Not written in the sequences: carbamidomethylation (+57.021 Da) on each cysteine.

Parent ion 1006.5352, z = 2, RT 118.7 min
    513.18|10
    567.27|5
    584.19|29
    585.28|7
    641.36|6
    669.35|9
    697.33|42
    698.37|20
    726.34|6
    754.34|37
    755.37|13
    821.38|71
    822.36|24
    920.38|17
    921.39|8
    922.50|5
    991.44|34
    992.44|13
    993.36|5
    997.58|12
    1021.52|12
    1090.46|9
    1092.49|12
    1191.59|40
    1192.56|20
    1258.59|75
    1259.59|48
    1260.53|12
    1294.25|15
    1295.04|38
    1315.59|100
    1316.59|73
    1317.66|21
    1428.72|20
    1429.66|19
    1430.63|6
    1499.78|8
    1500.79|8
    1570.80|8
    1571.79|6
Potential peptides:
1) CPALAAIGPAVAVPDYASLR, probability 0.90
Modifications: only the fixed ones; Elemental formula: C90H146N24O26S; Mass error: -0.1 ppm; Backbone bonds with an ion: 9 of 19; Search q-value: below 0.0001; Observed mass: 2011.056 Da
Peak labels:
1315.59	y(13)
1258.59	y(12)
1316.59	y(13) iso1
821.38	y(7)
1259.59	y(12) iso1
697.33	b(7)
1191.59	b(13)
754.34	b(8)
991.44	y(9)
584.19	b(6)
822.36	y(7) iso1
1428.72	y(14)
1192.56	b(13) iso1
698.37	b(7) iso1
1429.66	y(14) iso1
920.38	y(8)
992.44	y(9) iso1
755.37	b(8) iso1
1021.52	b(11)
997.58	prec-H2O^2
1092.49	b(12)
513.18	b(5)
1090.46	y(10)
669.35	a(7)
921.39	y(8) iso1
1570.80	y(16)
1499.78	y(15)
1500.79	y(15) iso1
585.28	b(6) iso1
1571.79	y(16) iso1
726.34	a(8)
567.27	b(6)-NH3

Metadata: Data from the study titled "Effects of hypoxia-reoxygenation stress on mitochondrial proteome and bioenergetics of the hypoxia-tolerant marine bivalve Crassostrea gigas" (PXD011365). Organism of origin: Magallana gigas. Sample details: material: gill mitochondria; extract: phosphoprotein-enriched mitochondrial proteins. Enzyme used for proteolysis: trypsin. Acquired with CID fragmentation. Fragment masses are of low resolution, good to about 0.5 m/z.